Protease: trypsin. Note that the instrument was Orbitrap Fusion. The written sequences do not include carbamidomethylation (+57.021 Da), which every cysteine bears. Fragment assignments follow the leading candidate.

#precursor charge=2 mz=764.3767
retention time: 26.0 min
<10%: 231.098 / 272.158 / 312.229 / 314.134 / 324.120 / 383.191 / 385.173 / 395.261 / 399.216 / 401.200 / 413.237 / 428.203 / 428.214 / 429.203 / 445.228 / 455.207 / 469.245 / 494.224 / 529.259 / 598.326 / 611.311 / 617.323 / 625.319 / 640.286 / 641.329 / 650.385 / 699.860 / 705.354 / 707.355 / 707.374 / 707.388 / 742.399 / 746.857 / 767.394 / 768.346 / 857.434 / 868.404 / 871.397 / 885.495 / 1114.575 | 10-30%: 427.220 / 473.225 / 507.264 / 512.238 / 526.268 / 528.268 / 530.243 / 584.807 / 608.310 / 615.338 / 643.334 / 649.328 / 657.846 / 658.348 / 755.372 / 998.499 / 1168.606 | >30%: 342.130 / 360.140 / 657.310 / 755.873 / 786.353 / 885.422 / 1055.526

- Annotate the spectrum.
  231.10: b(2), 342.13: b(3)-H2O, 360.14: b(3), 385.17: y(7)-NH3++, 401.20: int. TEIG, 413.24: int. EIGI, 445.23: a(4), 455.21: b(4)-H2O, 469.25: y(4), 473.23: b(4), 512.24: b(5)-H2O, 526.27: y(5), 528.27: y(10)++, 530.24: b(5), 584.81: y(11)++, 625.32: b(6)-H2O, 640.29: y(6)-NH3, 643.33: b(6), 649.33: y(12)++, 657.31: y(6), 699.86: y(13)++, 742.40: b(7), 755.37: p-H2O++, 755.87: p-NH3++, 768.35: y(7)-H2O, 786.35: y(7), 868.40: y(8)-NH3, 885.42: y(8), 998.50: y(9), 1055.53: y(10), 1168.61: y(11)

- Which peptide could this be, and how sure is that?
  ETEIGIVEMGANHK (0.99)
Probably co-isolated: IVVTASVNHVAFNR, charge 2, m/z 763.92; its peaks: 312.23: b(3), 507.26: y(4), 857.43: y(7), 1114.58: y(10)